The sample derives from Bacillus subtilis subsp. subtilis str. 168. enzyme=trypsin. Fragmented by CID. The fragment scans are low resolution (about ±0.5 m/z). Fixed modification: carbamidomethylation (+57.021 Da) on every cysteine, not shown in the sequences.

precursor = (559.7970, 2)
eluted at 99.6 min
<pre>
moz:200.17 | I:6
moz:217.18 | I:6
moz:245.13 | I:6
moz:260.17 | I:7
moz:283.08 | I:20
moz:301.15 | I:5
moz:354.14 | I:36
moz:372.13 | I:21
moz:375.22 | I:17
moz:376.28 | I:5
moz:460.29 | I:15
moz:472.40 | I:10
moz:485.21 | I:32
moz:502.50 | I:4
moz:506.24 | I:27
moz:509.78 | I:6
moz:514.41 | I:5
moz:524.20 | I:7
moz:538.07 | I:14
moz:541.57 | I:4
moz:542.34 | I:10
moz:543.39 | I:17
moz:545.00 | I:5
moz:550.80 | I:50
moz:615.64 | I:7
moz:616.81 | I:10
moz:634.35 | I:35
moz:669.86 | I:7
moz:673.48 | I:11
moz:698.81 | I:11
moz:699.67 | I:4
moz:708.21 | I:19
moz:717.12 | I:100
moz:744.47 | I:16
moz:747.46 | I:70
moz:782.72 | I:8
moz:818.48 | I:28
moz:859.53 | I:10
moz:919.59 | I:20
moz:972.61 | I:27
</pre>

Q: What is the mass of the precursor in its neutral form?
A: A neutral mass of 1117.579 Da follows from (m/z − 1.00728) × 2.

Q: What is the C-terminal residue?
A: Residue: lysine (K).

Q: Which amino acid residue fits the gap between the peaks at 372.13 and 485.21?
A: Here the gap is 113.08, a match for leucine or isoleucine (L/I) with its residue mass of 113.08.

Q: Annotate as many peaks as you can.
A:
m/z 260.17: y2 +IK
m/z 375.22: y3 +D
m/z 506.24: y4 +M
m/z 634.35: y5 +Q
m/z 747.46: y6 +L
m/z 818.48: y7 +A
m/z 919.59: y8 +T
m/z 460.29: y8 2+
m/z 509.78: y9 2+ +V
m/z 200.17: b2 +[+43.0058]-GV
m/z 301.15: b3 +T
m/z 372.13: b4 +A
m/z 485.21: b5 +L
m/z 744.47: b7 +QM
m/z 859.53: b8 +D
m/z 972.61: b9 +I
m/z 283.08: b3-H2O
m/z 354.14: b4-H2O
m/z 550.80: precursor-H2O 2+
m/z 376.28: y3 isotope

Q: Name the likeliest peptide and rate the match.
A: [+43.0058]-GVTALQMDIK
Confidence: 0.90
Also possible: none close

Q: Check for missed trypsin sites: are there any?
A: No, none.

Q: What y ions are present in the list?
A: y2, y3, y4, y5, y6, y7, y8 and y9.

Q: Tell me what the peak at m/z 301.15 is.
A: That's b3 at m/z 301.15, in other words the first 3 residues (GVT), charge 1+.

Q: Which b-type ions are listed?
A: b2, b3, b4, b5, b7, b8 and b9.